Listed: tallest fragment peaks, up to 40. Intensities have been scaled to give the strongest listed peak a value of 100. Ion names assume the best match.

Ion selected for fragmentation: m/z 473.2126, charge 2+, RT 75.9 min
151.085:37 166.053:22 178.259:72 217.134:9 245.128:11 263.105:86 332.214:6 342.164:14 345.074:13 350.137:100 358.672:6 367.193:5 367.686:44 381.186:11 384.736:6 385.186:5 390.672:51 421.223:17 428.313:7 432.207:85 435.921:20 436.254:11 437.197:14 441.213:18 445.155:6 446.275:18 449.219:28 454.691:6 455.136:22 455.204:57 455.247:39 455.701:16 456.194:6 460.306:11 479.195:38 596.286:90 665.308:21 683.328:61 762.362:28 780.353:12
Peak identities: 166.053 y1 | 217.134 a2 | 245.128 b2 | 263.105 y2 | 350.137 y3 | 421.223 a4 | 441.213 precursor-CH4SO++ | 449.219 b4 | 479.195 y4-H2O | 596.286 b5 | 665.308 b6-H2O | 762.362 b7-H2O
Proposed peptide: FPGFFSPM[Oxidation]
Confidence: firm, 98%
Modifications: oxidation on M8
Theoretical neutral mass: 944.4102 Da
Source protein: Fibrinogen alpha chain (FGA, P02671)
Protein positions: 529-536
Taxon: Homo sapiens
Precursor neutral mass: 944.411 Da
Order taken from the database: F1-P2, G3-F4

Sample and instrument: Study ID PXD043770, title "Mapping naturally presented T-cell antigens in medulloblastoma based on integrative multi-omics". Taxonomy: Homo sapiens. Experimental condition: material: brain tumor tissue; clinical group: medulloblastoma; extract: HLA class I immunoprecipitation (W6/32). The peptides were analyzed without enzymatic digestion. Mass spectrometer Orbitrap Fusion Lumos, fragmentation CID.